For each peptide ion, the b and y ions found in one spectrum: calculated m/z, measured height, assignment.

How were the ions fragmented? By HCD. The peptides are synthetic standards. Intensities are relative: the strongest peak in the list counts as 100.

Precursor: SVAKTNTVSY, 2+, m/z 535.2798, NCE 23
1. [182.081 30] [y1]
2. [187.108 21] [b2]
3. [258.145 2] [b3]
4. [269.113 100] [y2]
5. [351.693 5] [b7^2+]
6. [368.182 2] [y3]
7. [401.227 8] [b8^2+]
8. [444.743 17] [b9^2+]
9. [601.330 2] [b6]
10. [702.378 28] [b7]
11. [801.446 69] [b8]
12. [812.415 4] [y7]
13. [883.452 38] [y8]
14. [888.479 22] [b9]

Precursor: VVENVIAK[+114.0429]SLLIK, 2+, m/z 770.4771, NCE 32
1. [147.113 15] [y1]
2. [199.144 36] [b2]
3. [260.197 12] [y2]
4. [328.187 13] [b3]
5. [373.281 9] [y3]
6. [442.230 34] [b4]
7. [486.365 8] [y4]
8. [500.332 3] [y8^2+]
9. [541.298 25] [b5]
10. [549.866 3] [y9^2+]
11. [573.397 21] [y5]
12. [654.382 4] [b6]
13. [671.409 6] [y11^2+]
14. [720.943 4] [y12^2+]
15. [815.535 25] [y6]
16. [886.572 72] [y7]
17. [999.656 100] [y8]
18. [1098.724 19] [y9]
19. [1212.767 23] [y10]
20. [1341.810 27] [y11]

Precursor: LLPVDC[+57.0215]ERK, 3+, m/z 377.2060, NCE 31
1. [147.113 2] [y1]
2. [152.111 1] [y2^2+]
3. [227.175 12] [b2]
4. [296.647 6] [y4^2+]
5. [303.214 10] [y2]
6. [354.161 10] [y5^2+]
7. [403.695 15] [y6^2+]
8. [432.257 5] [y3]
9. [452.221 43] [y7^2+]
10. [592.287 36] [y4]
11. [707.314 100] [y5]
12. [806.383 56] [y6]
13. [903.435 1] [y7]

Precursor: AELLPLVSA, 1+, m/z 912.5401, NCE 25
1. [201.087 3] [b2]
2. [276.155 4] [y3]
3. [314.171 24] [b3]
4. [427.255 14] [b4]
5. [486.292 100] [y5]
6. [524.308 7] [b5]
7. [599.376 6] [y6]
8. [637.392 13] [b6]
9. [736.460 31] [b7]
10. [823.492 6] [b8]

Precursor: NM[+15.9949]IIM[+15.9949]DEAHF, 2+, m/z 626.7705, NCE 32
1. [166.086 5] [y1]
2. [262.086 100] [b2]
3. [303.145 40] [y2]
4. [374.182 12] [y3]
5. [375.170 24] [b3]
6. [439.689 5] [y7^2+]
7. [503.225 7] [y4]
8. [618.252 17] [y5]
9. [765.287 39] [y6]
10. [878.371 46] [y7]
11. [879.359 19] [b7]
12. [991.455 33] [y8]

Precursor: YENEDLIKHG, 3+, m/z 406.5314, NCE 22
1. [213.098 9] [y2]
2. [227.642 2] [y4^2+]
3. [284.184 11] [y5^2+]
4. [293.113 19] [b2]
5. [341.193 8] [y3]
6. [341.698 5] [y6^2+]
7. [406.219 16] [y7^2+]
8. [454.277 9] [y4]
9. [463.241 100] [y8^2+]
10. [527.762 92] [y9^2+]
11. [536.199 2] [b4]
12. [567.361 5] [y5]
13. [651.226 8] [b5]
14. [682.388 8] [y6]
15. [764.310 1] [b6]
16. [811.431 3] [y7]

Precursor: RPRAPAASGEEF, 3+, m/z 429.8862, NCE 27
1. [166.086 40] [y1]
2. [360.717 2] [b7^2+]
3. [404.233 5] [b8^2+]
4. [432.744 18] [b9^2+]
5. [497.265 79] [b10^2+]
6. [561.786 100] [b11^2+]

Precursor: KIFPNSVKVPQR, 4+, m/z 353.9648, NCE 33
1. [175.119 35] [y1]
2. [200.619 13] [y3^2+]
3. [242.186 6] [b2]
4. [303.178 11] [y2]
5. [314.200 14] [y5^2+]
6. [363.735 2] [y6^2+]
7. [389.255 26] [b3]
8. [400.230 100] [y3]
9. [407.251 6] [y7^2+]
10. [464.272 2] [y8^2+]
11. [486.307 5] [b4]
12. [499.299 35] [y4]
13. [512.799 1] [y9^2+]
14. [586.333 5] [y10^2+]
15. [627.394 25] [y5]
16. [726.462 2] [y6]

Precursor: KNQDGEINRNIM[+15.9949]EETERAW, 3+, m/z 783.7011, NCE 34
1. [205.097 36] [y1]
2. [243.145 42] [b2]
3. [276.134 18] [y2]
4. [371.204 15] [b3]
5. [432.235 42] [y3]
6. [486.231 30] [b4]
7. [528.265 9] [b9^2+]
8. [534.227 6] [y8^2+]
9. [543.252 6] [b5]
10. [561.278 21] [y4]
11. [585.286 9] [b10^2+]
12. [641.829 9] [b11^2+]
13. [662.326 52] [y5]
14. [672.295 9] [b6]
15. [725.841 6] [y11^2+]
16. [782.862 15] [y12^2+]
17. [785.379 6] [b7]
18. [791.368 36] [y6]
19. [839.404 30] [y13^2+]
20. [844.389 9] [b14^2+]
21. [899.422 6] [b8]
22. [903.926 9] [y14^2+]
23. [920.411 39] [y7]
24. [932.436 100] [y15^2+]
25. [989.950 52] [y16^2+]
26. [1053.979 45] [y17^2+]
27. [1067.446 12] [y8]
28. [1111.001 58] [y18^2+]
29. [1294.573 3] [y10]

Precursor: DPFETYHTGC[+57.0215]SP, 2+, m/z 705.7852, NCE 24
1. [116.071 100] [y1]
2. [203.103 65] [y2]
3. [213.087 32] [b2]
4. [360.155 34] [b3]
5. [363.133 7] [y3]
6. [489.198 50] [b4]
7. [521.202 8] [y5]
8. [590.246 18] [b5]
9. [599.745 18] [y10^2+]
10. [604.737 26] [b10^2+]
11. [648.272 80] [y11^2+]
12. [658.261 14] [y6]
13. [821.325 18] [y7]
14. [890.368 13] [b7]
15. [922.372 62] [y8]
16. [991.416 8] [b8]
17. [1048.437 9] [b9]
18. [1051.415 44] [y9]
19. [1198.483 25] [y10]
20. [1208.468 28] [b10]
21. [1295.500 37] [b11]

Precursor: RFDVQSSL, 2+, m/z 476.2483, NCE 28
1. [132.102 49] [y1]
2. [219.134 51] [y2]
3. [259.640 3] [b4^2+]
4. [304.177 2] [b2]
5. [306.166 11] [y3]
6. [323.669 15] [b5^2+]
7. [367.185 5] [b6^2+]
8. [419.204 41] [b3]
9. [434.225 1] [y4]
10. [518.272 74] [b4]
11. [646.331 100] [b5]
12. [733.363 57] [b6]
13. [820.395 48] [b7]

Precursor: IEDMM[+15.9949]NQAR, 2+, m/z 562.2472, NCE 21
1. [175.119 8] [y1]
2. [243.134 62] [b2]
3. [246.156 11] [y2]
4. [358.161 16] [b3]
5. [441.184 12] [y7^2+]
6. [488.258 11] [y4]
7. [505.705 15] [y8^2+]
8. [635.293 15] [y5]
9. [766.333 11] [y6]
10. [878.338 3] [b7]
11. [881.360 100] [y7]
12. [949.375 4] [b8]
13. [1010.403 19] [y8]